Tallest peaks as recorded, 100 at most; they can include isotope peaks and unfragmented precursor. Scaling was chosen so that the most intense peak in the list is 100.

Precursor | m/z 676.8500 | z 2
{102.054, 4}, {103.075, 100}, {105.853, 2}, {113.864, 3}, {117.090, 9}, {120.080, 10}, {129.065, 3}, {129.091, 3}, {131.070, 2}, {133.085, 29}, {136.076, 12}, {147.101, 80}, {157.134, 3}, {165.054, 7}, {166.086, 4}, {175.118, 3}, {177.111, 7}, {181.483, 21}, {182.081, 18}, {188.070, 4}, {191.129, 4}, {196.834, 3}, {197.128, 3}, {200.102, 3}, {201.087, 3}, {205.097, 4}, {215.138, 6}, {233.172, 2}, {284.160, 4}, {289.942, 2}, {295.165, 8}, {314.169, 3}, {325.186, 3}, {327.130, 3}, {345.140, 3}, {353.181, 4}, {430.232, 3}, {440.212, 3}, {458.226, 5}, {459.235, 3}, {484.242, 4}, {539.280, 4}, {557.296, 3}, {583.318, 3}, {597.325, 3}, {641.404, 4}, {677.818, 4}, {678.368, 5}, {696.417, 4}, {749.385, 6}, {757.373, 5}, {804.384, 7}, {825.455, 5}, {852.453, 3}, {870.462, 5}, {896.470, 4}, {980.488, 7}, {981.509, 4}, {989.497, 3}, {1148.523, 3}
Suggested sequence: GASELVAELSTLY [0.99]
Mods: none
Elemental formula: C60H97N13O22
Monoisotopic mass: 1351.6871 Da
Precursor error: -1.2 ppm
Matched intensity: 17%
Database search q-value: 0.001
Protein match: Negative elongation factor C/D (NELFCD, Q8IXH7)
Residues: 403-415
Peptide ends: one end was not made by the enzyme
Peak labels: immonium E 102.054; b2 129.065; immonium Y 136.076; y1 182.081; y2 295.165; b4-H2O 327.130; b4 345.140; a5 430.232; b5-H2O 440.212; b5 458.226; b6-H2O 539.280; b6 557.296; b8 757.373; b9-H2O 852.453; b9 870.462

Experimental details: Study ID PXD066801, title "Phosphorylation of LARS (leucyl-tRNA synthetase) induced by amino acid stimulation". Origin (species): Homo sapiens. The peptides come from proteins digested with trypsin. Instrument of acquisition: Orbitrap Eclipse.